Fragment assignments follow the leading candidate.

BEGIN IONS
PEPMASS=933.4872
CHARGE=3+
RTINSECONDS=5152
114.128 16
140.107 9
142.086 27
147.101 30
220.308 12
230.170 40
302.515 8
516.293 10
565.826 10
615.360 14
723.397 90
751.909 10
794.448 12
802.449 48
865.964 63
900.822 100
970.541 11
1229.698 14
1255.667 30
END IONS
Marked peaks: 802.449 y(5); 230.170 tag ion; 1255.667 y(10)-H3PO4; 615.360 b(7)^2+; 970.541 y(7)-H3PO4; 565.826 b(6)^2+; 516.293 b(5)^2+
Candidates, best first:
#1 [TMT6plex]-EEEK[TMT6plex]GVVTNGLDVS[Phospho]PAEEK[TMT6plex] via the M+1 peak 90%
Modified residues: a TMT 6/10/11-plex tag on the N-terminus, a TMT 6/10/11-plex tag on K4, phosphorylation on S14 and a TMT 6/10/11-plex tag on K19
Formula: C109[13C]12H201N25[15N]3O44P
Matched intensity: 29%
Neutral mass: 2797.440 Da (M+1 peak)

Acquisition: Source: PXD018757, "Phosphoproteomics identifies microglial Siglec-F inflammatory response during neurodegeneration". The analysed material came from Mus musculus. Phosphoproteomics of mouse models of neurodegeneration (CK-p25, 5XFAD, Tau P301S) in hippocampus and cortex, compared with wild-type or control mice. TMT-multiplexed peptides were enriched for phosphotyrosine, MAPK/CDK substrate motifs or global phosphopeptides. Sample details: method: TMT labelled, phosphopeptide enrichment, LC-MS/MS. Enzyme: trypsin. The data were collected using HCD fragmentation.